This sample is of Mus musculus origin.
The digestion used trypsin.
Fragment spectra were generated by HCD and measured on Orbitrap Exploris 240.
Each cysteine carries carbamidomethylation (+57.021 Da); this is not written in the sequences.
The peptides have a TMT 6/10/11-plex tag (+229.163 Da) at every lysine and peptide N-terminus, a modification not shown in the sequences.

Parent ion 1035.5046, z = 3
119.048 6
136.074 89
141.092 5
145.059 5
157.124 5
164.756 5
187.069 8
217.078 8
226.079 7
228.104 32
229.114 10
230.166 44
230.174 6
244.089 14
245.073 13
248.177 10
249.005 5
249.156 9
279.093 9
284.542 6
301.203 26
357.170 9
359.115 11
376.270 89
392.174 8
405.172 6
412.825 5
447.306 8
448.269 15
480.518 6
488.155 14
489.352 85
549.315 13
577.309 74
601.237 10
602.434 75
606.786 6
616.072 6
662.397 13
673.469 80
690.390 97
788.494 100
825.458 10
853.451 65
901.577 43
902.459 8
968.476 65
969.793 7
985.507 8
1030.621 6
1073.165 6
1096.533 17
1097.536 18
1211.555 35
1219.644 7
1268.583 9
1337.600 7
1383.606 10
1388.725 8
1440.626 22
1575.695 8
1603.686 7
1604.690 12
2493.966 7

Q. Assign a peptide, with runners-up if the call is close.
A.
- AFELYDQDGN[+0.9840]GYIDENELDALLK	very high

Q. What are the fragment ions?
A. 376.270 -> y1; 489.352 -> y2; 602.434 -> y3; 673.469 -> y4; 788.494 -> y5; 901.577 -> y6; 1030.621 -> y7; 1388.725 -> y10; 301.203 -> b1; 448.269 -> b2; 577.309 -> b3; 690.390 -> b4; 853.451 -> b5; 968.476 -> b6; 1096.533 -> b7; 1211.555 -> b8; 1268.583 -> b9; 1383.606 -> b10; 1440.626 -> b11; 1603.686 -> b12; 549.315 -> a3; 662.397 -> a4; 825.458 -> a5; 1575.695 -> a12; 187.069 -> int DA; 217.078 -> int DE-CO; 229.114 -> int ID; 244.089 -> int DQ; 245.073 -> int DE; 279.093 -> int YD; 357.170 -> int NEL; 359.115 -> int DQD; 392.174 -> int LYD; 488.155 -> int DENE; 136.074 -> imm Y; 230.166 -> cleaved tag; 1097.536 -> b7 M+1; 1604.690 -> b12 M+1

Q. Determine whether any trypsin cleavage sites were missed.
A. Zero.

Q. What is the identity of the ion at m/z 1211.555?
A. The signal at m/z 1211.555 corresponds to b8, namely the first 8 residues (AFELYDQD), charge 1+.

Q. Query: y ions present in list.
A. y1, y2, y3, y4, y5, y6, y7 and y10.

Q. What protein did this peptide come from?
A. Calbindin (Calb1, P12658), residues 194 to 216.